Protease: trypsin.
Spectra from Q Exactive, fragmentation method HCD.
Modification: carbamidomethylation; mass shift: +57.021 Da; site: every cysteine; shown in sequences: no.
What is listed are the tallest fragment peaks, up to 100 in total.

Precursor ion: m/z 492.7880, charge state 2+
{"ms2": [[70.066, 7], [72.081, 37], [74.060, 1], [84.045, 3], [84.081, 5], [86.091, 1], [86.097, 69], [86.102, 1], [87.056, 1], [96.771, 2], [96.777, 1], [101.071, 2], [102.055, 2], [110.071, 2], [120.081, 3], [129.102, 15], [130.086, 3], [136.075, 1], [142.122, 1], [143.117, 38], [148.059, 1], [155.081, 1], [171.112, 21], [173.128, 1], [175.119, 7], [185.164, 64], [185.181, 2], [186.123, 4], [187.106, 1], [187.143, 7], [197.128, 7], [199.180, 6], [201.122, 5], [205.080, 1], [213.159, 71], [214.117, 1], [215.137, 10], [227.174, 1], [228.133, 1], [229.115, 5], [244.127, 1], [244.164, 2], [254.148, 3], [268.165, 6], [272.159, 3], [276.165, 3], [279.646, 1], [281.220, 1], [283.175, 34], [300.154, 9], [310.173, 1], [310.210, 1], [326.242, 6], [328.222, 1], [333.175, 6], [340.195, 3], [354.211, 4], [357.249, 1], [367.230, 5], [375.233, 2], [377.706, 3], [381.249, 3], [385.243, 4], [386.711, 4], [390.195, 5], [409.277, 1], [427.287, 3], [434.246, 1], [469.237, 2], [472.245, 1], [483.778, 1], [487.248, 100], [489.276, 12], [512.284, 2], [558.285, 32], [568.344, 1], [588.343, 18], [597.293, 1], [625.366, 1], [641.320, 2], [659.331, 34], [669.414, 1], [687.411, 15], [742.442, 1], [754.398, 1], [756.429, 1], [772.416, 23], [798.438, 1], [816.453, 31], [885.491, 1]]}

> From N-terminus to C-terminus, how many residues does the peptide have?
Length: 10 residues.

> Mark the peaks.
148.059 -> y1, 205.080 -> y2, 333.175 -> y3, 390.195 -> y4, 487.248 -> y5, 244.127 -> y5^2+, 558.285 -> y6, 279.646 -> y6^2+, 659.331 -> y7, 772.416 -> y8, 386.711 -> y8^2+, 885.491 -> y9, 213.159 -> b2, 326.242 -> b3, 427.287 -> b4, 469.237 -> y5-H2O, 641.320 -> y7-H2O, 754.398 -> y8-H2O, 377.706 -> y8-H2O^2+, 434.246 -> y9-H2O^2+, 409.277 -> b4-H2O, 185.164 -> a2, 483.778 -> p-H2O^2+, 155.081 -> internal PG, 186.123 -> internal GK, 187.143 -> internal IT-CO, 197.128 -> internal IT-H2O, 199.180 -> internal LI-CO, 215.137 -> internal IT, 227.174 -> internal LI, 283.175 -> internal PGK, 310.210 -> internal LIT-H2O, 328.222 -> internal LIT, 340.195 -> internal PGKG, 354.211 -> internal APGK, 70.066 -> imm P, 72.081 -> imm V, 74.060 -> imm T, 84.045 -> imm E-H2O, 84.081 -> imm K-NH3, 86.097 -> imm L/I, 102.055 -> imm E

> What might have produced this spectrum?
VLITAPGKGE (confidence 99%)

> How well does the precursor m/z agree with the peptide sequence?
The deviation from the calculated m/z of 492.7898 is -3.8 ppm.

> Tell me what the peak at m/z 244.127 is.
The peak at m/z 244.127 is the ion y5^2+, which here means the last 5 residues (PGKGE), charge 2+.

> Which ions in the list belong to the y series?
y1, y2, y3, y4, y5, y6, y7, y8 and y9.